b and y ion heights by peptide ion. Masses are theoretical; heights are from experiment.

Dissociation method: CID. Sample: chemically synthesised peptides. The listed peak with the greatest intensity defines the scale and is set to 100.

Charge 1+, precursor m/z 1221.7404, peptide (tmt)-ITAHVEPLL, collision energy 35
444.302 5 b2
471.281 2 y4
515.339 11 b3
652.398 35 b4
707.409 5 y6
751.466 40 b5
778.446 2 y7
879.493 5 y8
880.509 100 b6
977.562 4 b7
1090.646 21 b8

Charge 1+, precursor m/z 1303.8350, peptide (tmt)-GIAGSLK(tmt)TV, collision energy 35
400.276 2 b2
471.313 4 b3
528.334 4 b4
576.392 11 y3
615.366 13 b5
689.476 7 y4
728.450 13 b6
776.508 5 y5
833.529 18 y6
904.567 22 y7
1017.651 8 y8
1085.708 100 b7
1186.756 47 b8

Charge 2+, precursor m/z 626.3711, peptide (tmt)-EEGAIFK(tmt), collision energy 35
359.213 51 b1
376.276 48 y1
488.255 77 b2
523.344 88 y2
545.277 26 b3
616.314 61 b4
636.428 36 y3
707.465 19 y4
729.398 72 b5
764.487 100 y5
876.466 39 b6
893.529 70 y6

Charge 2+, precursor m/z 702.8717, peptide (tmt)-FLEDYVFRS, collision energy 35
262.151 2 y2
377.239 21 b1
393.693 4 y6^2+
490.323 10 b2
508.288 4 y4
619.365 19 b3
650.350 12 b8^2+
671.351 100 y5
734.392 81 b4
786.378 6 y6
897.456 10 b5
915.421 4 y7
996.524 8 b6
1028.505 4 y8
1143.592 2 b7

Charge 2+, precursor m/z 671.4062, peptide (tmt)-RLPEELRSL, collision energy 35
219.134 1 y2
363.229 4 b4^2+
375.235 9 y3
386.271 22 b1
427.750 4 b5^2+
478.774 2 y8^2+
484.292 5 b6^2+
488.319 100 y4
499.355 11 b2
562.343 55 b7^2+
596.408 4 b3
605.859 52 b8^2+
617.362 31 y5
725.451 35 b4
843.457 20 y7
854.493 91 b5
956.541 31 y8
967.577 5 b6

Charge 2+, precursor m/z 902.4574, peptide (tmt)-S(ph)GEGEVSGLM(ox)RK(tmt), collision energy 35
376.276 48 y1
397.169 34 b1
468.779 1 y6^2+
518.313 4 y7^2+
532.377 15 y2
583.233 58 b3
611.345 45 y9^2+
640.254 7 b4
675.866 5 y10^2+
679.412 16 y3
704.377 79 y11^2+
714.823 8 b11^2+
769.297 52 b5
792.496 26 y4
849.518 59 y5
868.365 34 b6
936.550 39 y6
955.397 1 b7
1012.419 2 b8
1035.618 76 y7
1125.503 14 b9
1164.661 9 y8
1221.682 100 y9
1272.538 6 b10
1350.725 4 y10
1407.746 91 y11
1428.639 14 b11

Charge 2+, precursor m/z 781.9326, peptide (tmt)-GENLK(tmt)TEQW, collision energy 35
287.192 3 b1
416.234 11 b2
500.813 25 b5^2+
530.277 11 b3
551.337 19 b6^2+
615.858 85 b7^2+
643.361 10 b4
679.888 100 b8^2+
920.504 14 y5
1000.619 6 b5
1033.588 8 y6
1101.667 3 b6
1147.631 14 y7
1230.709 8 b7
1276.673 3 y8

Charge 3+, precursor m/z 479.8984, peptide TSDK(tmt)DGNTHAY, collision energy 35
182.081 7 y1
189.087 16 b2
253.118 6 y2
304.114 5 b3
331.190 32 b4^2+
388.703 54 b5^2+
390.177 9 y3
417.214 7 b6^2+
491.225 11 y4
524.759 1 b8^2+
567.791 38 y8^2+
593.289 20 b9^2+
605.268 11 y5
625.304 100 y9^2+
628.807 26 b10^2+
661.372 2 b4
662.289 40 y6
668.820 28 y10^2+
776.399 1 b5
777.316 33 y7

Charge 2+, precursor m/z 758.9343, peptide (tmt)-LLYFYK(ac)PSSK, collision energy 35
234.145 3 y2
321.177 6 y3
343.254 25 b1
376.203 49 y6^2+
418.230 54 y4
456.338 42 b2
531.269 3 y8^2+
550.323 3 b6^2+
588.335 13 y5
598.849 2 b7^2+
619.402 24 b3
642.365 8 b8^2+
751.398 32 y6
766.470 13 b4
898.467 8 y7
929.533 26 b5
1061.530 16 y8
1099.639 100 b6
1174.614 15 y9
1283.724 6 b8
1370.756 2 b9